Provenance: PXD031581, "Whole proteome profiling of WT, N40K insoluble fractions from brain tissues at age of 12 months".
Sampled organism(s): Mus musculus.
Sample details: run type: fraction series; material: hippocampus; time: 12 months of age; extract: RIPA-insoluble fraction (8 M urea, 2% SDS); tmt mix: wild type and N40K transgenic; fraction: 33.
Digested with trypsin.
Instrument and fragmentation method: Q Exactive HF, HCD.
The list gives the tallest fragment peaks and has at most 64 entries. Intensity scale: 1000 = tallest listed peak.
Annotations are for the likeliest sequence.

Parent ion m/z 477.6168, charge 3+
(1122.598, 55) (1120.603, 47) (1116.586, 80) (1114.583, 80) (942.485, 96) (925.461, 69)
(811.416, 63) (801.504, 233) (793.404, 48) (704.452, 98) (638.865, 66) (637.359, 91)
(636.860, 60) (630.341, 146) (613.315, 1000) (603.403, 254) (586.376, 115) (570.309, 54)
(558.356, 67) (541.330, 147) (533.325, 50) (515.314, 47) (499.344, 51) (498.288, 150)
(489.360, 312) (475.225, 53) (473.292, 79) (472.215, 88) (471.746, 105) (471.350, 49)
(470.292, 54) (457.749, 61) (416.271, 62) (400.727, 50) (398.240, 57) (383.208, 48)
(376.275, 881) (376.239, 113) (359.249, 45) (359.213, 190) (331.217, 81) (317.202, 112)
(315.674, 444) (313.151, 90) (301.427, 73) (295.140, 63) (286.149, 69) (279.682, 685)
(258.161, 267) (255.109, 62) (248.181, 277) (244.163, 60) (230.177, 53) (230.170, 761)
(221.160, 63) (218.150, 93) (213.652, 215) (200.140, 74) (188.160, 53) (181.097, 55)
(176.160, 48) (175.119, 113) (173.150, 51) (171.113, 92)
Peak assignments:
y1 +K(+229.16)	376.275
y2 +I	489.360
y3 +N	603.403
y4 +T	704.452
y5 +P	801.504
b1 +(+229.16)-E	359.213
b2 +R	515.314
b2++	258.161
b3 +D	630.341
b3++	315.674
b6 +PTN	942.485
b6++	471.746
y1-NH3	359.249
y2-H2O	471.350
y3-NH3	586.376
b2-NH3	498.288
b3-NH3	613.315
b5-NH3	811.416
b6-NH3	925.461
a1	331.217
internal PTN-H2O	295.140
internal PTN	313.151
cleaved tag	230.170
Candidate: (+229.16)-ERDPTNIK(+229.16) (confidence 0.99)
Mods: a TMT 6/10/11-plex tag on the N-terminus and a TMT 6/10/11-plex tag on K8
Precursor mass error: -0.6 ppm
Bonds covered: 7 of 7
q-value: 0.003
Observed mass: 1429.829 Da
Cleavage: one end was not made by the enzyme
Residues the ladder does not order: none